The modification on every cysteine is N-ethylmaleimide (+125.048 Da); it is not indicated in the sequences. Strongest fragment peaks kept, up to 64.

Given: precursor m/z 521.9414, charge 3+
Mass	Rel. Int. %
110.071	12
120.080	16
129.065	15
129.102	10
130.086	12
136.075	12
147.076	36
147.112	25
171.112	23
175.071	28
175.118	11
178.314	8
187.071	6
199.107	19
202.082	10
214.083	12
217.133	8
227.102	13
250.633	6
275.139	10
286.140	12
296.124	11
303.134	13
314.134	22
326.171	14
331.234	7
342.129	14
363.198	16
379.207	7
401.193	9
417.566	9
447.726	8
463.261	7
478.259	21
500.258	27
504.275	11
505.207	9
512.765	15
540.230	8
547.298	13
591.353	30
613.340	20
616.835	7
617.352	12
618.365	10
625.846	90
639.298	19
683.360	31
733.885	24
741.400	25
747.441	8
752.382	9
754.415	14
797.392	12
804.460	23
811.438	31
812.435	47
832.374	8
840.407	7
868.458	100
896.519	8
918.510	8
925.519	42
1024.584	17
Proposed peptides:
  PTDPEVLAQLHSTR (99%)
PTMs: none
Calculated mass: 1562.8053 Da
Intensity explained: 49%
Bonds covered: 11 of 13
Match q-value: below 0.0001
Measured neutral mass: 1562.802 Da
Explained peaks: {"imm(H)": 110.071, "a(2)": 171.112, "y(1)": 175.118, "b(2)": 199.107, "internal PE": 227.102, "y(4)(2+)": 250.633, "a(3)": 286.140, "b(3)-18": 296.124, "b(3)": 314.134, "internal PEV": 326.171, "internal DPE": 342.129, "y(3)": 363.198, "internal QLH": 379.207, "y(11)(3+)": 417.566, "y(8)(2+)": 463.261, "y(4)": 500.258, "b(5)": 540.230, "y(5)": 613.340, "y(11)-18(2+)": 616.835, "y(11)(2+)": 625.846, "b(6)": 639.298, "y(12)(2+)": 683.360, "y(13)(2+)": 733.885, "y(6)": 741.400, "b(7)": 752.382, "y(7)": 812.435, "y(8)": 925.519, "y(9)": 1024.584}

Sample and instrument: Organisms in this study: Yarrowia lipolytica and Rhodotorula toruloides. Enzyme used for proteolysis: trypsin. Acquired with HCD fragmentation.